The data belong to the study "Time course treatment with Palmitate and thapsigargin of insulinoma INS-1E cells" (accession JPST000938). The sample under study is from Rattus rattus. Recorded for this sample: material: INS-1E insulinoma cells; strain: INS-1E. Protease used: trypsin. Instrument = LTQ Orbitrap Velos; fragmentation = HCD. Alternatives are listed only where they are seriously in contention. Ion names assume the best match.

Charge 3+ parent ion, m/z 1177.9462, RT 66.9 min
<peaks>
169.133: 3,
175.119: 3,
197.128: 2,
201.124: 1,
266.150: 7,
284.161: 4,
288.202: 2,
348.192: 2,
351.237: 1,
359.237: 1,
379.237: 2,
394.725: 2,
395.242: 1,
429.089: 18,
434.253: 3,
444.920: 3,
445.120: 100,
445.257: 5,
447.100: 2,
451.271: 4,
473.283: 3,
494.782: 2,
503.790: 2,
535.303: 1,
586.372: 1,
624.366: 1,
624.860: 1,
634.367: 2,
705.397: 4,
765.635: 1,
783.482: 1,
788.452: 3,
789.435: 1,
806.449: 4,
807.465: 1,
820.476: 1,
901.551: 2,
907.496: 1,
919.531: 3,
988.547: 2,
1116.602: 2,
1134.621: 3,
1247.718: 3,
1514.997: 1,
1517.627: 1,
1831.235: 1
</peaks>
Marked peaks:
175.119: y1
266.150: PVS-H2O internal
284.161: PVS internal
288.202: y2
348.192: SIF internal
359.237: y3
434.253: b1
445.257: y8-H2O++
473.283: y4
535.303: b2
586.372: y5
634.367: b3
705.397: b4
788.452: b5-H2O
806.449: b5
807.465: b5 13C
820.476: y7
901.551: b6-H2O
907.496: y8
919.531: b6
988.547: b7-H2O
1116.602: b8-H2O
1134.621: b8
1247.718: b9
Possible identities:
#1 (+304.21)-ETVATLSQIPVSIFVTGDSGNGM(+15.99)SSFINALR	99%
Formula: C147[13C]7H251N40[15N]O51S
Error: -1.9 ppm
Explained intensity: 29%
Bonds covered: 15 of 30
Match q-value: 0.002
Protein match: Immunity-related GTPase family M protein (Irgm, Q6AYC2)
Observed mass: 3530.817 Da